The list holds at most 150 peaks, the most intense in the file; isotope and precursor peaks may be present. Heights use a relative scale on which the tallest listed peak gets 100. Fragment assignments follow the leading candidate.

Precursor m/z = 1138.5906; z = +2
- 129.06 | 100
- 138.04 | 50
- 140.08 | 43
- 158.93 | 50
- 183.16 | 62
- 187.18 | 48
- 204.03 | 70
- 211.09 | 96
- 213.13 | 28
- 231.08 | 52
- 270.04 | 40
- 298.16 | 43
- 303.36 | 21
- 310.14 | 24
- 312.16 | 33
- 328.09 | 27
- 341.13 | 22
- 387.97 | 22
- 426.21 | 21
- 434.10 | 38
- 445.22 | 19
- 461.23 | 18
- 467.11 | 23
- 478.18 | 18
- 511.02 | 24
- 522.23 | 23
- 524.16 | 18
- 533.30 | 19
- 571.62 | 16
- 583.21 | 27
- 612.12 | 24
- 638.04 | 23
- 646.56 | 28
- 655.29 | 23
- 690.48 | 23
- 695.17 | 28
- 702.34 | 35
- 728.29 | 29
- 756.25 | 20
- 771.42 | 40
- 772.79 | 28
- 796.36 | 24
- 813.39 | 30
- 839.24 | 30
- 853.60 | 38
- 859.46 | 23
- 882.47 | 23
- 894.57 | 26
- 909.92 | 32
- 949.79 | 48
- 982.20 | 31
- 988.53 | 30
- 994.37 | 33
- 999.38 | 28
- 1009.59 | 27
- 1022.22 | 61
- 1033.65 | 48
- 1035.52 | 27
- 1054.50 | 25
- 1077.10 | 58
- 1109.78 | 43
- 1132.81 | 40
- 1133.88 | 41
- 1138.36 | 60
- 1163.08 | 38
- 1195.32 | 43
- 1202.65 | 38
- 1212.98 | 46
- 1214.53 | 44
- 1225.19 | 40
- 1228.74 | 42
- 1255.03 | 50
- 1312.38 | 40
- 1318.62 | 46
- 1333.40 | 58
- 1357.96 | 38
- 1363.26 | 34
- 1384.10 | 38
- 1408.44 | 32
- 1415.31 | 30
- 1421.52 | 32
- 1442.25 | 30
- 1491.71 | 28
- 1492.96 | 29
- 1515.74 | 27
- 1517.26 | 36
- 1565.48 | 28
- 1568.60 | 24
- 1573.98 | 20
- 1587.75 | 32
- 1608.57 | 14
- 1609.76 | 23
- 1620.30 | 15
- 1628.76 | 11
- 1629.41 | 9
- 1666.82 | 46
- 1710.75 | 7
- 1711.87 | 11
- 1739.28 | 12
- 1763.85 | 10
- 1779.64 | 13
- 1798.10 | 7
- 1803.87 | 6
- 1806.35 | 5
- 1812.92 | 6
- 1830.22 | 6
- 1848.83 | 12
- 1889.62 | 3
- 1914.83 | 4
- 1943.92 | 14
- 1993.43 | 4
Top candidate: no reliable match
Observed mass: 2275.167 Da

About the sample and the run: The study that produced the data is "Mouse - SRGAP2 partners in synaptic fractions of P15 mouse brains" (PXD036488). Sample source (organism): Mus musculus. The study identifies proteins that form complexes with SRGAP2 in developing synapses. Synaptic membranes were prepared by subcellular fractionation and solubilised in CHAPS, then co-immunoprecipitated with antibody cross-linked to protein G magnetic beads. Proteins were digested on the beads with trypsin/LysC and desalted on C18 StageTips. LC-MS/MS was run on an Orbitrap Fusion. Conditions of this sample: strain: Swiss; material: brain synaptic membrane fraction; time: postnatal day 15; extract: co-immunoprecipitation, on-bead tryptic digest. Proteolytic enzyme: trypsin. Data were collected with HCD fragmentation on Orbitrap Fusion. Expect fragment mass errors of up to 0.5 m/z.